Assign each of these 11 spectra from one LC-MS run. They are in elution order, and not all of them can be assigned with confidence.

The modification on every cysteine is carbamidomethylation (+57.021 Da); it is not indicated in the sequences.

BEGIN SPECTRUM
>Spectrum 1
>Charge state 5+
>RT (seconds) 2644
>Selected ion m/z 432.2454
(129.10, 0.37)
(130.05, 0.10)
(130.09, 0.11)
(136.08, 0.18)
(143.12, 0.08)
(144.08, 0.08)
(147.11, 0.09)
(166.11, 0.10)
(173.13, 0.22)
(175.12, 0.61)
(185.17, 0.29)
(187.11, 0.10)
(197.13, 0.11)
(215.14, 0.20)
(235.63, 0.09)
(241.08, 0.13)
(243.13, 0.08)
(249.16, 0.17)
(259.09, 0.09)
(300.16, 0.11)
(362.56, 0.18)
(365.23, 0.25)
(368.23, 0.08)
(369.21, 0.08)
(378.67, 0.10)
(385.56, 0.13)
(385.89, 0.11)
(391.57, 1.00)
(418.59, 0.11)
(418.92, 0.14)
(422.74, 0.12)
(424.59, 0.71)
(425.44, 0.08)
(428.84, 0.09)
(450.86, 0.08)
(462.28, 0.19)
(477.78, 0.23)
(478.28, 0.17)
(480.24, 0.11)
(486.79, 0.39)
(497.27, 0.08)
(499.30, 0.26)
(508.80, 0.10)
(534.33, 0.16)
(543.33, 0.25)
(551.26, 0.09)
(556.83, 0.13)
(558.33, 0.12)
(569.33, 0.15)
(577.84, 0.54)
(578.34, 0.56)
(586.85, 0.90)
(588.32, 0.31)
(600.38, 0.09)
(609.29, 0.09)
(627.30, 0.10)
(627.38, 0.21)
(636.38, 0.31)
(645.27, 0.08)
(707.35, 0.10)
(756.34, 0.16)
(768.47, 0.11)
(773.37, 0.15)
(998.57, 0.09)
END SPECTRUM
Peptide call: KKEEEELVSLKDRIERR
Posterior probability: 0.99
Organism: Homo sapiens
Residues whose order the peaks leave open: R13-E15
Explained peaks: 391.57: y9+++, 586.85: y9++, 424.59: y10+++, 175.12: y1, 578.34: y9-NH3++, 577.84: y9-H2O++, 486.79: y7++, 129.10: b2++, 636.38: y10++, 543.33: y8++, 365.23: y5++, 477.78: y7-H2O++, 627.38: y10-H2O++, 215.14: internal EL-CO, 462.28: y11+++, 362.56: y8+++, 478.28: y7-NH3++, 756.34: b6-NH3, 534.33: y8-H2O++, 773.37: b6, 241.08: internal EE-H2O, 422.74: y6++, 187.11: internal VS, 627.30: b5-NH3, 378.67: b6-NH3++, 166.11: y2++, 428.84: p-NH3^5, 259.09: internal EE, 369.21: b3-NH3, 243.13: internal EL, 497.27: b4-H2O, 368.23: b3-H2O

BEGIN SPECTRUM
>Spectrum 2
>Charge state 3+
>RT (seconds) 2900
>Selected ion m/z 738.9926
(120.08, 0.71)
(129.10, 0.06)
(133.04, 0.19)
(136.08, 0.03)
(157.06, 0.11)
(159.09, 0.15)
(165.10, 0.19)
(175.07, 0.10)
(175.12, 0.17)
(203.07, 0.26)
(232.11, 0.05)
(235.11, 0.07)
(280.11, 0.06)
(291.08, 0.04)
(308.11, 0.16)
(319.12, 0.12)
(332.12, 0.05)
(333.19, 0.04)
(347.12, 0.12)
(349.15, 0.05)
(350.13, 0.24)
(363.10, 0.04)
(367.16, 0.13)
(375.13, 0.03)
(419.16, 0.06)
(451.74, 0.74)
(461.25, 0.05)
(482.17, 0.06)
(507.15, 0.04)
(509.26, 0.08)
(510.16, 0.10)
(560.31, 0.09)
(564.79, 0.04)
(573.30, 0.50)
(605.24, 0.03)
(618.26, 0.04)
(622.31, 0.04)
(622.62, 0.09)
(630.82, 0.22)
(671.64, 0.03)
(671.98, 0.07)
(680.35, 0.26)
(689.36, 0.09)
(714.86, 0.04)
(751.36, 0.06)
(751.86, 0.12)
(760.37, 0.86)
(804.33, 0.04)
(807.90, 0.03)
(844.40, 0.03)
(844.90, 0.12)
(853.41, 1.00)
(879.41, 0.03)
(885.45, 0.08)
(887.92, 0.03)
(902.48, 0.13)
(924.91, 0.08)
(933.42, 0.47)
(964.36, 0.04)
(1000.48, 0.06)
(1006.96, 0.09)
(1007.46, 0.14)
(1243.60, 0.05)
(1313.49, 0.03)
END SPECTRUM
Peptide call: SDFCWCVDKDGREVQGTR
Posterior probability: 0.99
Organism: Homo sapiens
Residues whose order the peaks leave open: S1-D2, G11-R12, G16-T17
Explained peaks: 853.41: y14++, 760.37: y13++, 451.74: y8++, 120.08: immonium F, 573.30: y10++, 933.42: y15++, 203.07: b2, 680.35: y12++, 350.13: b3, 630.82: y11++, 133.04: immonium C(cam), 175.12: y1, 308.11: internal FC, 159.09: immonium W, 1007.46: y16++ iso1, 902.48: y8, 347.12: internal CW, 751.86: y13-NH3++, 319.12: internal CW-CO, 844.90: y14-NH3++, 510.16: b4, 175.07: a2, 1006.96: y16++, 560.31: y5, 689.36: y6, 622.62: y15+++, 509.26: y9++, 885.45: y8-NH3, 924.91: y15-NH3++, 671.98: y16+++ iso1, 482.17: a4, 751.36: y13-H2O++, 280.11: internal FC-CO, 1000.48: y9-NH3, 332.12: b3-H2O, 1243.60: y11-NH3, 461.25: y4, 333.19: y3, 564.79: y10-NH3++, 622.31: y11-NH3++, 507.15: internal CWC, 671.64: y16+++, 1313.49: b10, 375.13: internal CVD, 844.40: y14-H2O++

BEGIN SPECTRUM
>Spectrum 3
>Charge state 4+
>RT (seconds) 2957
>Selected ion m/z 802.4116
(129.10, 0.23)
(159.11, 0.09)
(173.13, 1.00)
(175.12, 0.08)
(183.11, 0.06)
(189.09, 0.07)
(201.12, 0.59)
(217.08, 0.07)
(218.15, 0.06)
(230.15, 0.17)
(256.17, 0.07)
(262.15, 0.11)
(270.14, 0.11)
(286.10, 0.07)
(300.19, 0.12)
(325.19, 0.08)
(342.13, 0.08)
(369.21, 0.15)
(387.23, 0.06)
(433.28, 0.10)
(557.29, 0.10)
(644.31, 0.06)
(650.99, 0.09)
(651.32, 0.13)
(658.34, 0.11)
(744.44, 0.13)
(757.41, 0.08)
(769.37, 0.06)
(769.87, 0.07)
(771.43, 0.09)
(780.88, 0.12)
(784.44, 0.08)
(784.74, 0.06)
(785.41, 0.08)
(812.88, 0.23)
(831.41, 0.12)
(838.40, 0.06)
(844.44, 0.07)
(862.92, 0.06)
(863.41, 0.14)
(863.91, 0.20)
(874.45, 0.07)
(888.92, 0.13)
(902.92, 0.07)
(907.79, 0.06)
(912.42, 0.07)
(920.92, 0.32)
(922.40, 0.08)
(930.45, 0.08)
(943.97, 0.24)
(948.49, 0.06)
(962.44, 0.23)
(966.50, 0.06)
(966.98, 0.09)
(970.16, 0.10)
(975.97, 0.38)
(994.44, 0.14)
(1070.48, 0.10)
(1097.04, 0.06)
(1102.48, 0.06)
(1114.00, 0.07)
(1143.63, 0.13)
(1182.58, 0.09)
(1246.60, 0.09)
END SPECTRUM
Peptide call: SLVSVTKEGLELPEDEEEKKKM(ox)EESKAK
Posterior probability: 0.90
Organism: Homo sapiens
Residues whose order the peaks leave open: S1-L2, T6-K7, E8-L10, P13-E14, D15-K20, M22-E24, S25-K26, A27-K28
Explained peaks: 173.13: a2, 201.12: b2, 975.97: y16++, 943.97: y16-CH4SO++, 129.10: y1-H2O, 230.15: internal TK, 369.21: b4-H2O, 651.32: y16+++ iso1, 1143.63: b11, 300.19: b3, 831.41: y21+++, 433.28: y4, 1246.60: y21++, 650.99: y16+++, 966.98: y16-H2O++, 342.13: internal PED, 189.09: internal ES-CO, 217.08: internal ES, 387.23: b4, 907.79: y23+++, 1097.04: y18++, 183.11: b2-H2O, 862.92: y14++, 218.15: y2, 948.49: y8-H2O, 966.50: y8, 838.40: y7

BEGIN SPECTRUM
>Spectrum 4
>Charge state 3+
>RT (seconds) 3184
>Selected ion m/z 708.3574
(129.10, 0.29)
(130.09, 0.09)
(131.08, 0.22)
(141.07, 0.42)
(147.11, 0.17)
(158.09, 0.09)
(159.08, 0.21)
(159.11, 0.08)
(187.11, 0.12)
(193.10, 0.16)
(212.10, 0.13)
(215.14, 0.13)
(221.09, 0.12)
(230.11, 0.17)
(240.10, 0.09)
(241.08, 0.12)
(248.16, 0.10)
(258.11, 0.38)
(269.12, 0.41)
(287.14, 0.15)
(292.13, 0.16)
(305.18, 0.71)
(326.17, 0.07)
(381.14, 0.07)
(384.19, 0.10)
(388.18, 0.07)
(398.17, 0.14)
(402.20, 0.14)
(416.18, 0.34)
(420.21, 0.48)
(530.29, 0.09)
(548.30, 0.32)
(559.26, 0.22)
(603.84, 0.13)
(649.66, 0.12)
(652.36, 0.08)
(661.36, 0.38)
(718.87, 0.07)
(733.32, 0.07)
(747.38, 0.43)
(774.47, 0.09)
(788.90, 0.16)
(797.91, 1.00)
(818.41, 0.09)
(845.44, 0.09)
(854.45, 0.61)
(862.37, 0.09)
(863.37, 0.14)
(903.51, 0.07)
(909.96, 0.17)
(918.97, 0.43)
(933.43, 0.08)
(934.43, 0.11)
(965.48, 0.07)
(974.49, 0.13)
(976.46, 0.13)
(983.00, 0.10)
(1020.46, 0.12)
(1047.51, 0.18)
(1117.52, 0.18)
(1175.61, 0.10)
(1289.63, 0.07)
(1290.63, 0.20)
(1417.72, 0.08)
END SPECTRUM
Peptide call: GTQEITGDDRFELIKDGTK
Posterior probability: 0.99
Organism: Homo sapiens
Residues whose order the peaks leave open: G1-T2, R10-F11
Explained peaks: 797.91: y14++, 305.18: y3, 854.45: y15++, 420.21: y4, 747.38: y13++, 918.97: y16++, 141.07: b2-H2O, 269.12: b3-H2O, 661.36: y11++, 258.11: internal QE, 416.18: b4, 548.30: y5, 129.10: y1-H2O, 131.08: a2, 159.08: b2, 147.11: y1, 230.11: internal TQ, 788.90: y14-H2O++, 287.14: b3, 398.17: b4-H2O, 402.20: y4-H2O, 974.49: y17-NH3++, 215.14: internal IT, 603.84: y10++, 212.10: internal TQ-H2O, 248.16: y2, 983.00: y17++, 774.47: y7, 130.09: y1-NH3, 530.29: y5-H2O, 240.10: internal QE-H2O, 845.44: y15-H2O++, 652.36: y11-H2O++, 388.18: a4, 903.51: y8, 718.87: y12++

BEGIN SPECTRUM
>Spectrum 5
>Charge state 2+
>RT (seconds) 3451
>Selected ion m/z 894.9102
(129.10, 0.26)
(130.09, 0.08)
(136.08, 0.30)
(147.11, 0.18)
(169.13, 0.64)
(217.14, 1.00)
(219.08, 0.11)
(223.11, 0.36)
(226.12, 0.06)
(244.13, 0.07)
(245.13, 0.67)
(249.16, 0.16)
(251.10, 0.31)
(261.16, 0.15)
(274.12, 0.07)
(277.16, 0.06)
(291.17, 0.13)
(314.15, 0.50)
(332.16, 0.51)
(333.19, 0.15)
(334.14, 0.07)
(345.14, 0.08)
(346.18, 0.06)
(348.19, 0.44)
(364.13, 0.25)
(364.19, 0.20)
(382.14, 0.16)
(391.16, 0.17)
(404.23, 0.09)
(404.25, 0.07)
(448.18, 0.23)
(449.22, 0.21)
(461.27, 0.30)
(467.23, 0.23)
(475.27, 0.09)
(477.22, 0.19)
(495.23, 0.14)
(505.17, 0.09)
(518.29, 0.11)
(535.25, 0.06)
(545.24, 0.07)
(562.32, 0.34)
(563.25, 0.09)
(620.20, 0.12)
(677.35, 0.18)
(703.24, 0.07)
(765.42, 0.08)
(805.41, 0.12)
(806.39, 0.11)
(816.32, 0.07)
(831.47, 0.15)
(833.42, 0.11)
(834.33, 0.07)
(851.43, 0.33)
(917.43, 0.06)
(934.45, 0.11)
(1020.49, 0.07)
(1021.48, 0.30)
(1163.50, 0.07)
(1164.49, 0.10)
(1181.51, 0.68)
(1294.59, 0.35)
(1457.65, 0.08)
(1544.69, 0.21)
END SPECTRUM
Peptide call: IMSYICSQQ(deam)DTLSNK
Posterior probability: 0.55
Other possibilities: IMSYICSQ(deam)QDTLSNK (confidence 0.40)
These differ only in where the modification sits.
Organism: Homo sapiens
Explained peaks, assuming the first: 217.14: a2, 1181.51: y10, 245.13: b2, 332.16: b3, 314.15: b3-H2O, 348.19: y3, 223.11: internal SY-CO, 1294.59: y11, 562.32: y5, 251.10: internal SY, 461.27: y4, 1021.48: y9, 136.08: immonium Y, 129.10: y1-H2O, 364.13: internal MSY-H2O, 467.23: a4, 1544.69: y13, 364.19: internal SYI, 477.22: b4-H2O, 147.11: y1, 677.35: y6, 382.14: internal MSY, 249.16: internal YI-CO, 261.16: y2, 495.23: b4, 219.08: internal MS, 806.39: y7, 934.45: y8, 1164.49: y10-NH3, 505.17: internal CSQQ(deam), 1457.65: y12, 130.09: y1-NH3, 345.14: internal SQQ(deam), 1163.50: y10-H2O, 274.12: internal IC, 244.13: y2-NH3, 277.16: internal YI, 917.43: y8-NH3, 346.18: internal SYI-H2O

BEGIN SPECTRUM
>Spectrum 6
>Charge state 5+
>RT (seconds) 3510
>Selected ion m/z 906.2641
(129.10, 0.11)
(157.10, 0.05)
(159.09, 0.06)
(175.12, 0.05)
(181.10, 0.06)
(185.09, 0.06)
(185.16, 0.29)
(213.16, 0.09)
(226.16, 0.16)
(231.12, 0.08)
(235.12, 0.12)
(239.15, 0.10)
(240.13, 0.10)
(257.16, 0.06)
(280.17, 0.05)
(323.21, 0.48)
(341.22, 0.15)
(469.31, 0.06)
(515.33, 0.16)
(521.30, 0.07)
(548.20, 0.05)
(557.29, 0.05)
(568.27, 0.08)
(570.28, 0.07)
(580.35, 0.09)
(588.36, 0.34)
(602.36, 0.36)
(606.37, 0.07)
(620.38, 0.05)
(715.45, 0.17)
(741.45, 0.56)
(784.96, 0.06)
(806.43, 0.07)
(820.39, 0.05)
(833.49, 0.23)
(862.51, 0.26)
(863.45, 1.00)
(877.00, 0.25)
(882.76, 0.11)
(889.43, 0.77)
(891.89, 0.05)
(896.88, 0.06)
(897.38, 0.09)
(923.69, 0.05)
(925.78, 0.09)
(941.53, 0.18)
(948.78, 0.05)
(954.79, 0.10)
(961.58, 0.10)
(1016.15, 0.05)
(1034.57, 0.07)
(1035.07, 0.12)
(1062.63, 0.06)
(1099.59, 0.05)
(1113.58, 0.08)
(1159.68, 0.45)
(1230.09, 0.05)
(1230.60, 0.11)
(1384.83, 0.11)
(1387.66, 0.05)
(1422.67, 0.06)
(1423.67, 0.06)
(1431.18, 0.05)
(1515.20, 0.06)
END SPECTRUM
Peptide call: IVQKHPHTGDTKEEKDKDDQEWESPSPPKPTVFISGVIAR picked at isotope +1
Posterior probability: 0.90
Organism: Homo sapiens
Residues whose order the peaks leave open: I1-V2, P6-T8, G9-D10, T11-E21, W22-E23, P28-K29, G36-A39
Explained peaks: 741.45: y14++, 323.21: b3-H2O, 1159.68: y11, 602.36: y6, 588.36: b5-H2O, 185.16: a2, 862.51: y8, 877.00: y17++, 833.49: y16++, 941.53: b8, 715.45: y7, 226.16: b4-H2O++, 515.33: y5, 341.22: b3, 235.12: internal HP, 1035.07: y19++ iso1, 129.10: internal GV-CO, 1384.83: y13, 1230.60: b21++ iso1, 961.58: y9, 580.35: y11++, 213.16: b2, 1113.58: b10, 1034.57: y19++, 606.37: b5, 185.09: internal SP, 1062.63: y10, 469.31: b4, 1422.67: b24-NH3++, 257.16: internal QK, 784.96: y15++, 159.09: immonium W, 820.39: b21+++, 557.29: b10++, 1431.18: b24++, 620.38: internal PPKPTV, 175.12: y1, 1230.09: b21++, 157.10: internal GV, 1387.66: b23++

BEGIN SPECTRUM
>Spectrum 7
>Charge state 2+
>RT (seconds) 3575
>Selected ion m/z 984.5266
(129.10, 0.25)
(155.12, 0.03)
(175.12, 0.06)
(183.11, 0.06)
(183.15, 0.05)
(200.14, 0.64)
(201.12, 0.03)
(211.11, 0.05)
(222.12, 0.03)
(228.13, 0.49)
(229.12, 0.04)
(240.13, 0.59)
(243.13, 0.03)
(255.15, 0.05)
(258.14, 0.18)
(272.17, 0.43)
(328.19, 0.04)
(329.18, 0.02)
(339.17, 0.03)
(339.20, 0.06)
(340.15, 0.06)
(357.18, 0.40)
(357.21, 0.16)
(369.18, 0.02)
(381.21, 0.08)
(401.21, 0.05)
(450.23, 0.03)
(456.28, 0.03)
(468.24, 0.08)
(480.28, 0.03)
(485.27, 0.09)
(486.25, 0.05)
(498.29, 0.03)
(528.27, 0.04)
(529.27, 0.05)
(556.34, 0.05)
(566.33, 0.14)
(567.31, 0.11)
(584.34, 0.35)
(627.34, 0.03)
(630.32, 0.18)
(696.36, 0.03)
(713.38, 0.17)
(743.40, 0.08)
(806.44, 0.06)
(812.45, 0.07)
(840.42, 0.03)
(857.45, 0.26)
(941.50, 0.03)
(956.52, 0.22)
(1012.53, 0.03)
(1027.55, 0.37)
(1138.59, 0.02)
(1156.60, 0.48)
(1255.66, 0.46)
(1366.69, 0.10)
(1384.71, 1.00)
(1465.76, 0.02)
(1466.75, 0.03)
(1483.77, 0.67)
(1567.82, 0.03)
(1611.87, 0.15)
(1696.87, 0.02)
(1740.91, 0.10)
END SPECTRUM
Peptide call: NIEKVEVEAVNITQEPR
Posterior probability: 0.99
Organism: Homo sapiens
Residues whose order the peaks leave open: N1-I2
Explained peaks: 1384.71: y12, 1483.77: y13, 200.14: a2, 240.13: internal EK-H2O, 228.13: b2, 1156.60: y10, 1255.66: y11, 272.17: y2, 357.18: b3, 1027.55: y9, 584.34: b5, 857.45: y7, 956.52: y8, 258.14: internal EK, 630.32: y5, 713.38: b6, 357.21: internal EKV, 1611.87: y14, 566.33: b5-H2O, 567.31: b5-NH3, 1740.91: y15, 1366.69: y12-H2O, 485.27: b4, 743.40: y6, 468.24: b4-NH3, 812.45: b7, 340.15: b3-NH3, 339.20: internal EKV-H2O, 175.12: y1, 806.44: y14++, 556.34: a5, 401.21: y3, 529.27: y4, 211.11: b2-NH3, 255.15: y2-NH3, 229.12: internal VE, 328.19: internal VEV, 1012.53: b9, 456.28: internal KVEV, 201.12: internal VE-CO, 243.13: internal IE, 339.17: b3-H2O, 941.50: b8, 696.36: b6-NH3, 840.42: y7-NH3, 1567.82: b14, 1466.75: y13-NH3, 1465.76: y13-H2O, 1696.87: b15, 329.18: a3, 1138.59: y10-H2O

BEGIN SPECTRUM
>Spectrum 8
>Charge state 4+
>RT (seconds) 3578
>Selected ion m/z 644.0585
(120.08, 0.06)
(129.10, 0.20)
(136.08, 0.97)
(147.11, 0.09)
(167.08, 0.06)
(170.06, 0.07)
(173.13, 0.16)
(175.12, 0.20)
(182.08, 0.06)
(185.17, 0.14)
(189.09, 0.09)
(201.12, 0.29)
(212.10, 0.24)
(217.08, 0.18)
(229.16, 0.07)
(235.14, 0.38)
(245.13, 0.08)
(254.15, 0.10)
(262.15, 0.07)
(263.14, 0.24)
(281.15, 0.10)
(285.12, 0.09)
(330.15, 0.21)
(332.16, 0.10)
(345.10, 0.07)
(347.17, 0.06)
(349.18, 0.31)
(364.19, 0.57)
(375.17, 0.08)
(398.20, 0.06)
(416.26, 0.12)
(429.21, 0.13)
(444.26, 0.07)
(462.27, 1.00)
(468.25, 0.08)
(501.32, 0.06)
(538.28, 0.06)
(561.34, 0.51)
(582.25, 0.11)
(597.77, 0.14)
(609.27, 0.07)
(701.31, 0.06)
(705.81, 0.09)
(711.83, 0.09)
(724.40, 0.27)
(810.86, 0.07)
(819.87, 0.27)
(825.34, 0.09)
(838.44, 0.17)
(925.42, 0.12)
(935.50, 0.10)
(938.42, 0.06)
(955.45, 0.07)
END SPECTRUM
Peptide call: TDLN(deam)HENLKGGDDLDPNYVLSSR
Posterior probability: 0.80
Other possibilities: TDLNHEN(deam)LKGGDDLDPNYVLSSR (confidence 0.20)
These differ only in where the modification sits.
Organism: Homo sapiens
Explained peaks, assuming the first: 462.27: y4, 136.08: immonium Y, 561.34: y5, 235.14: internal YV-CO, 349.18: y3, 201.12: internal LS, 819.87: b15++, 724.40: y6, 263.14: internal YV, 212.10: internal PN, 175.12: y1, 217.08: b2, 838.44: y7, 173.13: internal LS-CO, 925.42: b17++, 582.25: b5, 332.16: y3-NH3, 935.50: y8, 825.34: b7, 705.81: b13++, 189.09: a2, 245.13: y2-NH3, 468.25: y8++, 375.17: internal PNY, 345.10: internal GGDD, 810.86: b15-H2O++, 262.15: y2, 444.26: y4-H2O, 938.42: b8

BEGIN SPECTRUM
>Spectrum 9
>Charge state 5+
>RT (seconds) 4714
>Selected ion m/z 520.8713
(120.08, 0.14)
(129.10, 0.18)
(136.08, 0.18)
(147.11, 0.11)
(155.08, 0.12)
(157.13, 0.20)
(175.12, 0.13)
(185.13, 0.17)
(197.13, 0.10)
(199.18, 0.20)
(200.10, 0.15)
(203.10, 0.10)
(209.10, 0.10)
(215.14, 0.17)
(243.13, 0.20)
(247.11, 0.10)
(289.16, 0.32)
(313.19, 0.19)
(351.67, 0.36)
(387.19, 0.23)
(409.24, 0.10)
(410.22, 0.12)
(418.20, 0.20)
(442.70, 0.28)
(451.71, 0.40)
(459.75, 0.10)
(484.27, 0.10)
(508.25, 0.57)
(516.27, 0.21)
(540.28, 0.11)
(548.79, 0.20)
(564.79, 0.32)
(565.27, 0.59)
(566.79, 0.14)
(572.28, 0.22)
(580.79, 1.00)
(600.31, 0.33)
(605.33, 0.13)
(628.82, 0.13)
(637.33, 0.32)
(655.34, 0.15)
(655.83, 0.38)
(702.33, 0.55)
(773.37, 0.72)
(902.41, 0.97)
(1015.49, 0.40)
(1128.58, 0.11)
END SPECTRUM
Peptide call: KRM(ox)EKDLNELQALIEAHFENR
Posterior probability: 0.99
Organism: Homo sapiens
Residues whose order the peaks leave open: K1-N8
Explained peaks: 580.79: b9++, 902.41: y7, 773.37: y6, 565.27: y4, 508.25: y8++, 702.33: y5, 451.71: y7++, 1015.49: y8, 655.83: y11-NH3++, 351.67: y5++, 600.31: y10++, 289.16: y2, 564.79: y9++, 637.33: b10++, 442.70: y7-H2O++, 387.19: y6++, 572.28: b9-NH3++, 516.27: b8++, 418.20: y3, 243.13: internal EL, 157.13: internal AL-CO, 313.19: internal LQA, 185.13: internal AL, 215.14: internal EL-CO, 655.34: y11-H2O++, 200.10: internal QA, 120.08: immonium F, 628.82: b10-NH3++, 175.12: y1, 1128.58: y9, 209.10: internal AH

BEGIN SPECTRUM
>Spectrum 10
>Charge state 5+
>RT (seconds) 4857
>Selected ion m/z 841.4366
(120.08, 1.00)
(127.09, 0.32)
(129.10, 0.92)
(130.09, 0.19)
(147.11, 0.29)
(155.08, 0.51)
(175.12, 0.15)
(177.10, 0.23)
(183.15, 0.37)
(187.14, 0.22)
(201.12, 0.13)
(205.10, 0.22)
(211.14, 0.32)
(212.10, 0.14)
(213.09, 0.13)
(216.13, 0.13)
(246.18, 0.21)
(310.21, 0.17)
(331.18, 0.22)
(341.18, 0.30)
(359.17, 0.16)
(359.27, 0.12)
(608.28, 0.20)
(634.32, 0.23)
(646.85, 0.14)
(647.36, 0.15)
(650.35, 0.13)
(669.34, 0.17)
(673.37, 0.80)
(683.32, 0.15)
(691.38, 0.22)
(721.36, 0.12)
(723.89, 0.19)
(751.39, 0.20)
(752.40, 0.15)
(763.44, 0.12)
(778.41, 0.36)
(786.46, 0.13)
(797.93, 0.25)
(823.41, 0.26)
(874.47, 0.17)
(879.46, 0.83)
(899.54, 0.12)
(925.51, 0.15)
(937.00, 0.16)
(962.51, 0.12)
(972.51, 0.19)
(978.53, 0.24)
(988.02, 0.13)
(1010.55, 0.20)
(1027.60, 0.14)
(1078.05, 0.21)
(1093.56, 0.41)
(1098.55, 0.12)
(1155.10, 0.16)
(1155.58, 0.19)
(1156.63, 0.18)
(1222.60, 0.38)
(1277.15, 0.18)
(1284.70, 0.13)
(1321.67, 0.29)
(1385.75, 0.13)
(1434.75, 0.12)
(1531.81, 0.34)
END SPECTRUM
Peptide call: FGPGPPCVSKPLVAKDPFGPPDAPDKPIVEDVTSNSMLVK
Posterior probability: 0.90
Organism: Homo sapiens
Residues whose order the peaks leave open: F1-G2, P3-G4, P5-D16, P21-K26, N35-M37
Explained peaks: 120.08: immonium F, 129.10: y1-H2O, 879.46: y8, 673.37: y6-H2O, 155.08: internal GP, 1093.56: y10, 1222.60: y11, 183.15: internal PL-CO, 778.41: y7, 1531.81: y14, 211.14: internal PL, 127.09: internal GP-CO, 341.18: internal KDP, 1321.67: y12, 147.11: y1, 978.53: y9, 177.10: a2, 205.10: b2, 331.18: a4, 691.38: y6, 246.18: y2, 1078.05: y20++, 751.39: y21+++, 608.28: internal PGPPCV, 130.09: y1-NH3, 1277.15: y24++, 669.34: internal PPCVSK, 874.47: b17++, 310.21: internal PLV, 1155.10: y22++, 359.17: b4, 212.10: internal GPG, 201.12: internal VT, 213.09: internal DP, 216.13: internal SK, 359.27: y3, 1434.75: y13

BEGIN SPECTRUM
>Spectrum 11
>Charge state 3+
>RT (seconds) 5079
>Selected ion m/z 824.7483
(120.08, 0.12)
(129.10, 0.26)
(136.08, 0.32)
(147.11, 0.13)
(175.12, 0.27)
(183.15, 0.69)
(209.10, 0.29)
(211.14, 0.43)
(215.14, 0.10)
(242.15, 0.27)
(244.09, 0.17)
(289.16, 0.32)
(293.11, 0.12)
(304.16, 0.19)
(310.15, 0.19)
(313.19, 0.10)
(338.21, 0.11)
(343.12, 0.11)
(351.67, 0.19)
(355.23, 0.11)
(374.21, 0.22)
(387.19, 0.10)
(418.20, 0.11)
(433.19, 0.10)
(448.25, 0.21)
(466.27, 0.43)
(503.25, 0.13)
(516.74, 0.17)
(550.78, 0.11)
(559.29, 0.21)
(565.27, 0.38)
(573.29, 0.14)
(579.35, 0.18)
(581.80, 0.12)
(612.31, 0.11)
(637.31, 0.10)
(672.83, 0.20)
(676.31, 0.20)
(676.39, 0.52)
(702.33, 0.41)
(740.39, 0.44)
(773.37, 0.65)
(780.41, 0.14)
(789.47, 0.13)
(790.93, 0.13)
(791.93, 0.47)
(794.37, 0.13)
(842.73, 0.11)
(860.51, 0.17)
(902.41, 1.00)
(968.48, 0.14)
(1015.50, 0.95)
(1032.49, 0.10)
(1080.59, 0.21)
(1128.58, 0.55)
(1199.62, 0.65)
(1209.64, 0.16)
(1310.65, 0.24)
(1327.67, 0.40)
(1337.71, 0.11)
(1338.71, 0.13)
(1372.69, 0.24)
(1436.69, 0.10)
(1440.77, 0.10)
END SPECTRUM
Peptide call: RM(ox)EKDLNELQALIEAHFENR
Posterior probability: 0.99
Organism: Homo sapiens
Residues whose order the peaks leave open: R1-E3, K4-D5, L6-E8
Explained peaks: 902.41: y7, 1015.50: y8, 773.37: y6, 1199.62: y10, 1128.58: y9, 702.33: y5, 1327.67: y11, 565.27: y4, 289.16: y2, 209.10: internal AH, 242.15: internal LQ, 175.12: y1, 1310.65: y11-NH3, 676.31: b5, 672.83: b11++, 351.67: y5++, 516.74: b8++, 244.09: internal NE, 573.29: b9++, 968.48: b8-CH4SO, 120.08: immonium F, 418.20: y3, 612.31: b5-CH4SO, 637.31: b10++, 433.19: b3, 1032.49: b8, 1440.77: y12, 387.19: y6++, 313.19: internal LQA

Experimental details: The biological material was derived from Homo sapiens. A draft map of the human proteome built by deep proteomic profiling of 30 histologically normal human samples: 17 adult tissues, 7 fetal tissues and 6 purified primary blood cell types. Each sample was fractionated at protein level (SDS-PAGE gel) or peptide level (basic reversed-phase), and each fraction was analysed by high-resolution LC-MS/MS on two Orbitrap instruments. The protein sample was treated with trypsin for digestion. Note that fragmentation was by HCD.